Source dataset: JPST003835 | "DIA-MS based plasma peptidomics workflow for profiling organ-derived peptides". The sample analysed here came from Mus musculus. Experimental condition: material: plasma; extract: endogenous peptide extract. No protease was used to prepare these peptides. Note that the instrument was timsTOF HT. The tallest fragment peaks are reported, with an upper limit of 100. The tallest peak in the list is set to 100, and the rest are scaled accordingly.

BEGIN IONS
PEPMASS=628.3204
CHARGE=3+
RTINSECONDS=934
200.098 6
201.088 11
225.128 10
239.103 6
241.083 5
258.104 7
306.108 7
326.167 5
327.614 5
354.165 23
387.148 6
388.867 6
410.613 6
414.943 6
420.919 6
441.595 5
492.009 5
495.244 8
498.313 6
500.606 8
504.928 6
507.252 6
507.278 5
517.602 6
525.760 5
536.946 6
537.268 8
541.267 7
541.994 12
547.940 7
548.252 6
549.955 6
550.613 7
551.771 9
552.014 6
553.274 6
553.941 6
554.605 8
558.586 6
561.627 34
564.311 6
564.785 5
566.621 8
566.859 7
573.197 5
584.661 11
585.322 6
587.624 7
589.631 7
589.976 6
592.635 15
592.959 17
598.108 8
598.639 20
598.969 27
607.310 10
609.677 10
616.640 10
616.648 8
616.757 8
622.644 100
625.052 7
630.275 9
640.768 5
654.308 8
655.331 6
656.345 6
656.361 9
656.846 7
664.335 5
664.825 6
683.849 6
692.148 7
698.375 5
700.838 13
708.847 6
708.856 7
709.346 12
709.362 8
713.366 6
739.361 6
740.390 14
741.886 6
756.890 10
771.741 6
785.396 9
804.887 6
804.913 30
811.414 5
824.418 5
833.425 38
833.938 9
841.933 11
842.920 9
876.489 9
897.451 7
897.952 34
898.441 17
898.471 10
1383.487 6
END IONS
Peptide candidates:
- [Gln->pyro-Glu]-QLELGKETKKDPEEGQA 0.99
Mods: cyclisation to pyroglutamate on the N-terminus | Calculated monoisotopic mass: 1881.9320 Da | Precursor mass error: +3.9 ppm | Explained intensity: 30% | Backbone bonds with an ion: 9 of 16 | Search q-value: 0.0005 | Protein match: Alpha-1-acid glycoprotein 1 (Orm1, Q60590) | Protein's organism: Mus musculus | Precursor neutral mass: 1881.939 Da
Marked peaks: 201.088: y2-NH3 | 225.128: b2 | 326.167: a3 | 354.165: b3 | 387.148: y4-NH3 | 507.252: b5-NH3 | 551.771: y10(2+) | 622.644: precursor-NH3(3+) | 630.275: y6 | 708.856: y13(2+) | 709.362: y13(2+)+i | 740.390: b13(2+) | 756.890: y14-NH3(2+) | 804.913: b14(2+) | 824.418: b15-H2O(2+) | 833.425: b15(2+) | 897.451: b16(2+)